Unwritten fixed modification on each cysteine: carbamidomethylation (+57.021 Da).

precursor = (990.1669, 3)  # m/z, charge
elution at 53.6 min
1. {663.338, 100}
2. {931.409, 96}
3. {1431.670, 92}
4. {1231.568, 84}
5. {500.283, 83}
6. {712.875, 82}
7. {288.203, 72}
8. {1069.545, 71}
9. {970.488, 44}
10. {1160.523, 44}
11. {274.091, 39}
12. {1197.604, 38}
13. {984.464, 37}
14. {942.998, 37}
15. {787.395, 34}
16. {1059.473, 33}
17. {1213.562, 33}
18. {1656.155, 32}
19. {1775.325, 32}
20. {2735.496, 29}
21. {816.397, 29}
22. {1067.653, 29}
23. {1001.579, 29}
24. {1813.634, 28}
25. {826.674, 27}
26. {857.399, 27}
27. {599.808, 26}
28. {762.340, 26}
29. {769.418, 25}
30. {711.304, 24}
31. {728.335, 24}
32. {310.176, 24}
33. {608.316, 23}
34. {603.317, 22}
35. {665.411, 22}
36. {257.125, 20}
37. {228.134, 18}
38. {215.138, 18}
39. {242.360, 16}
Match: (carb)-KPTETQELVQQVLSLATQDSDNPDLR
Reliability: almost certain
Formula: C124H206N36O48
Monoisotopic mass: 2967.4785 Da
Backbone bonds with an ion: 14 of 25
Species: Homo sapiens
Fragment assignments: 228.134: internal VQ, 257.125: internal QQ, 288.203: y2, 500.283: y4, 663.338: b11++, 712.875: b12++, 769.418: b13++, 816.397: y7, 857.399: b7, 931.409: y8, 970.488: b8, 1059.473: y9, 1069.545: b9, 1160.523: y10, 1197.604: b10, 1213.562: y11-H2O, 1231.568: y11, 1431.670: y13

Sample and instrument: Species sampled: Homo sapiens. Recorded for this sample: run type: fraction series; strain: MHCC97H; material: cells; health: hepatocellular carcinoma; method: Q Exactive, data-dependent LC-MS/MS; fraction: fraction 11. Fragmentation was carried out by HCD.